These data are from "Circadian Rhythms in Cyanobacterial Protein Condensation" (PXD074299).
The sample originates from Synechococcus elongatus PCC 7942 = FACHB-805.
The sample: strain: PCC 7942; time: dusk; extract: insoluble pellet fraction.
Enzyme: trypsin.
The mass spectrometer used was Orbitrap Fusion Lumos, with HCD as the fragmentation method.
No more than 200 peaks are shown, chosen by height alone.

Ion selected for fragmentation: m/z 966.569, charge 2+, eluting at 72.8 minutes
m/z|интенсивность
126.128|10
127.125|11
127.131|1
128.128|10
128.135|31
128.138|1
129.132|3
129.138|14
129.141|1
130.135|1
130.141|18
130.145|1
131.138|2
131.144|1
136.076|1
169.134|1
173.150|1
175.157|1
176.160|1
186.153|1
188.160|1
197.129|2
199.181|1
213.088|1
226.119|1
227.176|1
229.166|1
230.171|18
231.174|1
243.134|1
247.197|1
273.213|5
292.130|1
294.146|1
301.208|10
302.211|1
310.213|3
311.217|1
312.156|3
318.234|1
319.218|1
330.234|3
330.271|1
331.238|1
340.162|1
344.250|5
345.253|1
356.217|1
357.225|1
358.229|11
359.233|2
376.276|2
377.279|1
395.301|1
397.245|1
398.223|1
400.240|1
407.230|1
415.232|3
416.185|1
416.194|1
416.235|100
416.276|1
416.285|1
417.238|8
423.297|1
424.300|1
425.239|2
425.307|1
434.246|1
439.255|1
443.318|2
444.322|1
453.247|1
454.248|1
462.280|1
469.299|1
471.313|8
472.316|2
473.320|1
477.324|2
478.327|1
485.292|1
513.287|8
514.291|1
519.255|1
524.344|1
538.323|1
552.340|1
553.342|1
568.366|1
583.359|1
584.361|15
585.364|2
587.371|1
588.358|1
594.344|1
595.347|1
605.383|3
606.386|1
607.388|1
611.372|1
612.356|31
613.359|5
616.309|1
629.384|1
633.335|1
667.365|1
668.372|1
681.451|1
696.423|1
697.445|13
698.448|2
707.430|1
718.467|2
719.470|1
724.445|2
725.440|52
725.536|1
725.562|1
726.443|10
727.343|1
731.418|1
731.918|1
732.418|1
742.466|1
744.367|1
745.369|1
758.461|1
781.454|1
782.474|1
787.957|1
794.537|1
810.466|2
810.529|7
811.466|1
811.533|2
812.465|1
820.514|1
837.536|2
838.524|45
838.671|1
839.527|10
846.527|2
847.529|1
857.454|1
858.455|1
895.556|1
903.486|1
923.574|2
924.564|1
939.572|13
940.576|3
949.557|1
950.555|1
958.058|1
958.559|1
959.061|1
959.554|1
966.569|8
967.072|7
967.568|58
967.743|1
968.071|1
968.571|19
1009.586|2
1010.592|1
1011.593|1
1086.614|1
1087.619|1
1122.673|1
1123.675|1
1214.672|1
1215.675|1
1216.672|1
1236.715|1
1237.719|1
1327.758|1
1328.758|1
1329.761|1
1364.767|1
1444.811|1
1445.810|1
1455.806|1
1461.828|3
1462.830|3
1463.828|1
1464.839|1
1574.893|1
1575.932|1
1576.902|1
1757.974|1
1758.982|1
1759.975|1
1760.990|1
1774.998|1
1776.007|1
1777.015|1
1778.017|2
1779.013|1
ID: (tmt)-QLPQNLYQIQTK(tmt) (confidence 0.90)
Modified residues: a TMT 6/10/11-plex tag on the N-terminus and a TMT 6/10/11-plex tag on K12; Molecular formula: C82[13C]8H148N20[15N]2O24; Monoisotopic mass: 1931.1246 Da; Intensity explained: 30%; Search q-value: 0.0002; Neutral mass: 1931.123 Da; Residues whose order the peaks leave open: none
Ions assigned:
m/z 376.276: y_1
m/z 477.324: y_2
m/z 605.383: y_3
m/z 718.467: y_4
m/z 846.527: y_5
m/z 1009.586: y_6
m/z 1122.673: y_7
m/z 1236.715: y_8
m/z 1364.767: y_9
m/z 1461.828: y_10
m/z 731.418: y_10 2+
m/z 787.957: y_11 2+
m/z 358.229: b_1
m/z 471.313: b_2
m/z 568.366: b_3
m/z 696.423: b_4
m/z 810.466: b_5
m/z 1086.614: b_7
m/z 1214.672: b_8
m/z 1327.758: b_9
m/z 1455.806: b_10
m/z 587.371: y_3-H2O
m/z 588.358: y_3-NH3
m/z 1444.811: y_10-NH3
m/z 330.234: a_1
m/z 443.318: a_2
m/z 782.474: a_5
m/z 958.058: prec-NH3 2+
m/z 966.569: prec 2+
m/z 136.076: immonium Y
m/z 230.171: tag ion
m/z 126.128: tag reporter
m/z 127.125: tag reporter
m/z 127.131: tag reporter
m/z 128.128: tag reporter
m/z 128.135: tag reporter
m/z 128.138: tag reporter
m/z 129.132: tag reporter
m/z 129.138: tag reporter
m/z 129.141: tag reporter
m/z 130.135: tag reporter
m/z 130.141: tag reporter
m/z 130.145: tag reporter
m/z 131.138: tag reporter
m/z 131.144: tag reporter
m/z 231.174: tag ion M+1
m/z 331.238: a_1 M+1
m/z 359.233: b_1 M+1
m/z 377.279: y_1 M+1
m/z 444.322: a_2 M+1
m/z 472.316: b_2 M+1
m/z 473.320: b_2 M+2
m/z 478.327: y_2 M+1
m/z 606.386: y_3 M+1
m/z 607.388: y_3 M+2
m/z 719.470: y_4 M+1
m/z 731.918: y_10 2+ M+1
m/z 732.418: y_10 2+ M+2
m/z 811.466: b_5 M+1
m/z 812.465: b_5 M+2
m/z 847.529: y_5 M+1
m/z 958.559: prec-NH3 2+ M+1
m/z 959.061: prec-NH3 2+ M+2
m/z 959.554: prec-NH3 2+ M+3
m/z 967.072: prec 2+ M+1
m/z 1010.592: y_6 M+1
m/z 1011.593: y_6 M+2
m/z 1087.619: b_7 M+1
m/z 1123.675: y_7 M+1
m/z 1215.675: b_8 M+1
m/z 1216.672: b_8 M+2
m/z 1237.719: y_8 M+1
m/z 1328.758: b_9 M+1
m/z 1329.761: b_9 M+2
m/z 1445.810: y_10-NH3 M+1
m/z 1462.830: y_10 M+1
m/z 1463.828: y_10 M+2
m/z 1464.839: y_10 M+3